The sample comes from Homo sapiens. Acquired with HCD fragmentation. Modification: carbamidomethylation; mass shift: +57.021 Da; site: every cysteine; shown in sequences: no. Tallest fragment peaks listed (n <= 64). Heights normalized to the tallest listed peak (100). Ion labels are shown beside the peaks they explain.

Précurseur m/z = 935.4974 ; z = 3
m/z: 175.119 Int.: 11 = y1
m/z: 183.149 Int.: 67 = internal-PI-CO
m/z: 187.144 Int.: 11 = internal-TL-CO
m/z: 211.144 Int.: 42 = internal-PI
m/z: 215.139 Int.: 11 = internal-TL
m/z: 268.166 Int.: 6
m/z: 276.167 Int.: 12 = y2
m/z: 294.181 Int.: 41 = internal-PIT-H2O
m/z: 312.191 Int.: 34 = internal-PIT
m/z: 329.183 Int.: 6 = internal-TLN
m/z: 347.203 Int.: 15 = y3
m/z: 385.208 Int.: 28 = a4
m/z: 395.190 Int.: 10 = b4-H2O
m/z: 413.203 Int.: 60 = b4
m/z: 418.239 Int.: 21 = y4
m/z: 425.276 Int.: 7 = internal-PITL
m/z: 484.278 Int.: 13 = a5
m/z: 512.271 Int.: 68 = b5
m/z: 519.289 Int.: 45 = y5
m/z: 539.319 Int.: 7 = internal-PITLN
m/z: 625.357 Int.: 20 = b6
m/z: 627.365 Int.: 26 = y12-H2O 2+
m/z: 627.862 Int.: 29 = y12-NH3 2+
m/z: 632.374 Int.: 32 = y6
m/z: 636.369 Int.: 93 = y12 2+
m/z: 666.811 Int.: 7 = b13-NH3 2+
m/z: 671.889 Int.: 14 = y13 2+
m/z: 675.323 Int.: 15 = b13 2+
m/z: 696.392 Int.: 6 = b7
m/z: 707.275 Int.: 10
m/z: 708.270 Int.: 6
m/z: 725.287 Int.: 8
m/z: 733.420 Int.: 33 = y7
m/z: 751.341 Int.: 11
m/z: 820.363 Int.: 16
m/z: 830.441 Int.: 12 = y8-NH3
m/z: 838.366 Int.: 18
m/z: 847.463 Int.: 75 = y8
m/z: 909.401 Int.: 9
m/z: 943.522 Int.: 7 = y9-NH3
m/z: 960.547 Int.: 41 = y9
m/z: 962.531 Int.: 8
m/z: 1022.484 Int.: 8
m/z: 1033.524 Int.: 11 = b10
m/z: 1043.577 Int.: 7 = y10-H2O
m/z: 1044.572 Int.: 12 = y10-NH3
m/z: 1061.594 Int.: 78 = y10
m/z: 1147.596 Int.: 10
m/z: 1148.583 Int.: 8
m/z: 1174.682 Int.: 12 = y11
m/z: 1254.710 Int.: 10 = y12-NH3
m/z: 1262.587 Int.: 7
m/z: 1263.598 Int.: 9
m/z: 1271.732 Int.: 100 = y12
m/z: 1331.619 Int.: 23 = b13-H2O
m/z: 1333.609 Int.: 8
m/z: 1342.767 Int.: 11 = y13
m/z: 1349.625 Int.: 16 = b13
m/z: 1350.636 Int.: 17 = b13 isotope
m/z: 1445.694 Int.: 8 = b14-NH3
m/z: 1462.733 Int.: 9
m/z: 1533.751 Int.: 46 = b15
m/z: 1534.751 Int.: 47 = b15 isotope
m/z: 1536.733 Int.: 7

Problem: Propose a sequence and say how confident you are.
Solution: {"(pyro)-QSTLVIAEHANDSLAPITLNTITAATR": 0.99}

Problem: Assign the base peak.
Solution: The peak at m/z 1271.732 is y12: the last 12 residues (PITLNTITAATR), charge 1+.